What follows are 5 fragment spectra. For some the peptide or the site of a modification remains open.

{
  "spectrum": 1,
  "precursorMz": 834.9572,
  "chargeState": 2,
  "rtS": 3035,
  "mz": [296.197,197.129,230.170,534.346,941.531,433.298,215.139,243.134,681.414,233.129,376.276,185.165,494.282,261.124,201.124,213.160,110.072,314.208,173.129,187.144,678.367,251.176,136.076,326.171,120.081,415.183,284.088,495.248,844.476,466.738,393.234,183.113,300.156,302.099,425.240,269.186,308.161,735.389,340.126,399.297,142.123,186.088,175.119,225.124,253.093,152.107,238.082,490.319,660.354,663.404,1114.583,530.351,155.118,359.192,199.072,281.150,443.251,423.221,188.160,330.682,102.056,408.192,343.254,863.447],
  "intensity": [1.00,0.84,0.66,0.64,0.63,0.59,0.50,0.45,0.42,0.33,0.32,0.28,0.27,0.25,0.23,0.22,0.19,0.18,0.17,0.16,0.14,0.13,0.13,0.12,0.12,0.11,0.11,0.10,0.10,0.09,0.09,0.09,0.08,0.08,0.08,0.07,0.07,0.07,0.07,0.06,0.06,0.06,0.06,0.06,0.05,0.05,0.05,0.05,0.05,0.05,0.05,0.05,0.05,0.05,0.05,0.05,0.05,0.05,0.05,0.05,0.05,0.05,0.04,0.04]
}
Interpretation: LTVLEGDPYFTGK(+229.16)
How sure: 98%
Not ruled out: n/a
Modified residues: a TMT 6/10/11-plex tag on K13
Formula: C75[13C]4H122N15[15N]O23
Protein: Titin (Ttn, A2ASS6)
Observed mass: 1667.900 Da
Marked peaks: 376.276 = y1 | 433.298 = y2 | 534.346 = y3 | 681.414 = y4 | 844.476 = y5 | 941.531 = y6 | 215.139 = b2 | 314.208 = b3 | 663.404 = y4-H2O | 197.129 = b2-H2O | 296.197 = b3-H2O | 187.144 = a2 | 173.129 = int. TV-CO | 183.113 = int. TV-H2O | 185.165 = int. VL-CO | 201.124 = int. TV | 213.160 = int. VL | 225.124 = int. LE-H2O | 233.129 = int. PY-CO | 243.134 = int. LE | 261.124 = int. PY | 284.088 = int. EGD-H2O | 300.156 = int. LEG | 302.099 = int. EGD | 408.192 = int. PYF | 415.183 = int. LEGD | 443.251 = int. TVLE | 102.056 = immonium E | 120.081 = immonium F | 136.076 = immonium Y | 230.170 = tag ion

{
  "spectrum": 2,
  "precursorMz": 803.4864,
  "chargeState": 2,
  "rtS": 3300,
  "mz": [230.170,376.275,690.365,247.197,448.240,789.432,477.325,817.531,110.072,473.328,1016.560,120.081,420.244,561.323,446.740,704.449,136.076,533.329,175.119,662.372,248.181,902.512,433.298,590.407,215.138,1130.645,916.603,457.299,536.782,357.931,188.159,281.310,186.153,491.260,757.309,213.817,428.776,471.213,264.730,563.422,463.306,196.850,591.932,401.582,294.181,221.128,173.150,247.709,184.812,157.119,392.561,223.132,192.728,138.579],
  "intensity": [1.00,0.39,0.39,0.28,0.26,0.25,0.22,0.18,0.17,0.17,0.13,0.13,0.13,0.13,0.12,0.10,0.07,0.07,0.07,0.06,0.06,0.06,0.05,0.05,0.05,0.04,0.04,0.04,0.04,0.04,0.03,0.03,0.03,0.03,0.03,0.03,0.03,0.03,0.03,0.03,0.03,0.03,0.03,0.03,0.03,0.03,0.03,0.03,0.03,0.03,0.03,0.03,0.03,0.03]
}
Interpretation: (+229.16)-W(+31.99)LEVINITK(+229.16)
How sure: 90%
Not ruled out: n/a
Modified residues: a TMT 6/10/11-plex tag on the N-terminus, dioxidation on W1 and a TMT 6/10/11-plex tag on K9
Formula: C69[13C]8H126N14[15N]2O20
Protein: Titin (Ttn, A2ASS6)
Observed mass: 1604.958 Da
Marked peaks: 376.275 = y1 | 477.325 = y2 | 590.407 = y3 | 704.449 = y4 | 817.531 = y5 | 916.603 = y6 | 448.240 = b1 | 561.323 = b2 | 690.365 = b3 | 789.432 = b4 | 902.512 = b5 | 1016.560 = b6 | 420.244 = a1 | 533.329 = a2 | 662.372 = a3 | 215.138 = int. IT | 230.170 = tag ion

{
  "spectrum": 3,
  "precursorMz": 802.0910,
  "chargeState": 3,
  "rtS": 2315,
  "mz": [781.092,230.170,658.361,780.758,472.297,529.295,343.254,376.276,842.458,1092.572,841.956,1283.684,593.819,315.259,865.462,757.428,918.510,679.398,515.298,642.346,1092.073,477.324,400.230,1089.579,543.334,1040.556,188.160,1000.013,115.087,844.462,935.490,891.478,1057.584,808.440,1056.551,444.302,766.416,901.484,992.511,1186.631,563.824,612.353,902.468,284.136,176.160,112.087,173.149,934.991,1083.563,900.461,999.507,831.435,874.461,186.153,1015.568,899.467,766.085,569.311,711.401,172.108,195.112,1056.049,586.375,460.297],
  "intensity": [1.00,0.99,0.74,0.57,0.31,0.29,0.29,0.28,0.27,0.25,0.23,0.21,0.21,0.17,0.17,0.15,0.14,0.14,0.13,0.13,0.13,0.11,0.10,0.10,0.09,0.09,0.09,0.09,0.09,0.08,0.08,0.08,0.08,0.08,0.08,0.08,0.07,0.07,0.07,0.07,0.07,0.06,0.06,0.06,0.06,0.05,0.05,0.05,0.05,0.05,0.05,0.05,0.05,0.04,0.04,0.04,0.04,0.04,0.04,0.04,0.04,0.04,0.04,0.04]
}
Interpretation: (+229.16)-LEADVSGRPPPTM(+15.99)EW(+15.99)TK(+229.16)
How sure: 70%
Not ruled out: (+229.16)-LEADVSGRP(+15.99)PPTMEW(+15.99)TK(+229.16) [5%]; (+229.16)-LEADVSGRPP(+15.99)PTMEW(+15.99)TK(+229.16) [5%]; (+229.16)-LEADVSGRPPP(+15.99)TMEW(+15.99)TK(+229.16) [5%]
The doubt is over which residue is modified.
Protein: Titin (Ttn, A2ASS6)
Observed mass: 2403.251 Da
Marked peaks, taking the likeliest candidate: 376.276 = y1 | 477.324 = y2 | 679.398 = y3 | 808.440 = y4 | 343.254 = b1 | 472.297 = b2 | 543.334 = b3 | 658.361 = b4 | 757.428 = b5 | 844.462 = b6 | 901.484 = b7 | 1057.584 = b8 | 529.295 = b8++ | 460.297 = y2-NH3 | 891.478 = y5-CH4SO | 1089.579 = y7-CH4SO | 1186.631 = y8-CH4SO | 1283.684 = y9-CH4SO | 1040.556 = b8-NH3 | 569.311 = b9-NH3++ | 315.259 = a1 | 444.302 = a2 | 780.758 = p-CH4SO+++ | 400.230 = int. VSGR | 112.087 = immonium R-NH3 | 230.170 = tag ion | 781.092 = p-CH4SO+++ iso1

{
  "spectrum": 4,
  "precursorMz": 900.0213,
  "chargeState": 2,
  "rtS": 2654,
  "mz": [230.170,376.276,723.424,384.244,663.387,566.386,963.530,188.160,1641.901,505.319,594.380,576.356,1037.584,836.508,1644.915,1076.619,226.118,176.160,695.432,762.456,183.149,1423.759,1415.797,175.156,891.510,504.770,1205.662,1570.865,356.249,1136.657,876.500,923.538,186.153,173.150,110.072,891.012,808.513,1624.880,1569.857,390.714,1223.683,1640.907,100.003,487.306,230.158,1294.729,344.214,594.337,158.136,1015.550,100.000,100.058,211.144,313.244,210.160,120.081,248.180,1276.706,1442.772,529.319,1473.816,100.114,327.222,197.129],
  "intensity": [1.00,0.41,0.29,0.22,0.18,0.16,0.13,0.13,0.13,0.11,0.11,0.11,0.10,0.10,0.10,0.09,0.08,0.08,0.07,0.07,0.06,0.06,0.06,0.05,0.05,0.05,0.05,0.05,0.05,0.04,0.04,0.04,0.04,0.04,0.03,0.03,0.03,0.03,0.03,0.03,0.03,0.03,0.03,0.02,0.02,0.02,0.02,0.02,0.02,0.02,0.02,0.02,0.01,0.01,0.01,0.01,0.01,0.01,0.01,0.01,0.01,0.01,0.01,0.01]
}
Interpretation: (+229.16)-PGPIEISNVSAEK(+229.16)
How sure: 99%
Not ruled out: n/a
Modified residues: a TMT 6/10/11-plex tag on the N-terminus and a TMT 6/10/11-plex tag on K13
Formula: C74[13C]8H137N17[15N]2O25
Protein: Titin (Ttn, A2ASS6)
Observed mass: 1798.028 Da
Marked peaks: 376.276 = y1 | 505.319 = y2 | 576.356 = y3 | 663.387 = y4 | 762.456 = y5 | 876.500 = y6 | 963.530 = y7 | 1076.619 = y8 | 1205.662 = y9 | 1415.797 = y11 | 327.222 = b1 | 384.244 = b2 | 594.380 = b4 | 723.424 = b5 | 836.508 = b6 | 923.538 = b7 | 1037.584 = b8 | 1136.657 = b9 | 1223.683 = b10 | 1294.729 = b11 | 1423.759 = b12 | 487.306 = y2-H2O | 1276.706 = b11-H2O | 356.249 = a2 | 566.386 = a4 | 695.432 = a5 | 808.513 = a6 | 891.012 = p-H2O++ | 891.510 = p-NH3++ | 183.149 = int. PI-CO | 211.144 = int. PI | 230.170 = tag ion

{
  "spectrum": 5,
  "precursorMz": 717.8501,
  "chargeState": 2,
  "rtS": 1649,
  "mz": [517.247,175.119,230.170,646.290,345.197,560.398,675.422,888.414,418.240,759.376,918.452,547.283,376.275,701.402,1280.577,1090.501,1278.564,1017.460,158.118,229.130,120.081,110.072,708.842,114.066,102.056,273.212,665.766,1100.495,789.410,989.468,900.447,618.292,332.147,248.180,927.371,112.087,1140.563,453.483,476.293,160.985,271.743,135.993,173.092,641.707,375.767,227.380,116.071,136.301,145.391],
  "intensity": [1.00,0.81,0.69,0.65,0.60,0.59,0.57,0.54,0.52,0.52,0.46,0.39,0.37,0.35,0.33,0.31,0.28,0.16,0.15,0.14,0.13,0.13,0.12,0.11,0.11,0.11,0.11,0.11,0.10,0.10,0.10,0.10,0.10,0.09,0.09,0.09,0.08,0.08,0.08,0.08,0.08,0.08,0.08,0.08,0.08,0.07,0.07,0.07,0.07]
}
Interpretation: (+229.16)-DGN(+0.98)ELEETAAR
How sure: 99%
Not ruled out: n/a
Modified residues: a TMT 6/10/11-plex tag on the N-terminus and deamidation on N3
Formula: C55[13C]4H96N15[15N]O25
Protein: Titin (Ttn, A2ASS6)
Observed mass: 1433.686 Da
Marked peaks: 175.119 = y1 | 418.240 = y4 | 547.283 = y5 | 789.410 = y7 | 918.452 = y8 | 1090.501 = y10 | 345.197 = b1 | 517.247 = b3 | 646.290 = b4 | 759.376 = b5 | 888.414 = b6 | 1017.460 = b7 | 229.130 = y2-NH3 | 900.447 = y8-H2O | 1100.495 = b8-H2O | 618.292 = a4 | 989.468 = a7 | 708.842 = p-H2O++ | 173.092 = int. TA | 102.056 = immonium E | 112.087 = immonium R-NH3 | 230.170 = tag ion

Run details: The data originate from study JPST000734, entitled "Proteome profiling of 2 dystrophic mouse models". Source species: Mus musculus. Proteins were digested with trypsin. Data were collected with HCD fragmentation on Q Exactive.